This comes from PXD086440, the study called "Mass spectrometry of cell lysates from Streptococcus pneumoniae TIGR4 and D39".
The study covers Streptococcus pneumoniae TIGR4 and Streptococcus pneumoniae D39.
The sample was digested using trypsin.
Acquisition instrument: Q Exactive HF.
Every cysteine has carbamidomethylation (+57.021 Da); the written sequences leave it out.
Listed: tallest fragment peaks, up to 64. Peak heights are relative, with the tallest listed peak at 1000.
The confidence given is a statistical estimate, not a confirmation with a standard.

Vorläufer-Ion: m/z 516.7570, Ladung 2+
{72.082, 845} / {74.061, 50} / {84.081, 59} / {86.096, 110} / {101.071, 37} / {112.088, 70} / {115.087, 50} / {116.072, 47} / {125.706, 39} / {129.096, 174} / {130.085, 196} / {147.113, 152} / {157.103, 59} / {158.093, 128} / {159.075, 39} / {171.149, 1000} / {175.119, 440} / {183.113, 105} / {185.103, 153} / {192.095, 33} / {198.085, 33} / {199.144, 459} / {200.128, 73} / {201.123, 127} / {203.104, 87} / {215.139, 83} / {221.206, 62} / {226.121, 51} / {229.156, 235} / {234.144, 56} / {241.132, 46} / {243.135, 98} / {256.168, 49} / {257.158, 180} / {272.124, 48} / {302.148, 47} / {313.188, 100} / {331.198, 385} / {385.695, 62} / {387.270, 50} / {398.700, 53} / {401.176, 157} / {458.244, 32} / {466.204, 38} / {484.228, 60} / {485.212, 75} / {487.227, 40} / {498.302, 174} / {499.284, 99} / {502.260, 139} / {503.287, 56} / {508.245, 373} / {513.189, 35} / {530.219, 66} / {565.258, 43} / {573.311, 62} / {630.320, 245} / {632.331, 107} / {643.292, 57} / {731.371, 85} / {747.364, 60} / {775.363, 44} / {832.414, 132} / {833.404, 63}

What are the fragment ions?
86.096 immonium L/I | 112.088 immonium R-NH3 | 158.093 y1-NH3 | 175.119 y1 | 302.148 y3-NH3 | 401.176 b3 | 503.287 y5 | 508.245 precursor-NH3(2+) | 513.189 b4-NH3 | 530.219 b4 | 632.331 y6 | 643.292 b5 | 747.364 y7

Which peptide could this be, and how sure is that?
REDELAGSR
Chance of being right: 99%
Likely also present: VVTTGAGNPSK (2+), giving 147.113 y1 | 199.144 b2 | 234.144 y2 | 331.198 y3 | 502.260 y5 | 630.320 y7 | 832.414 y9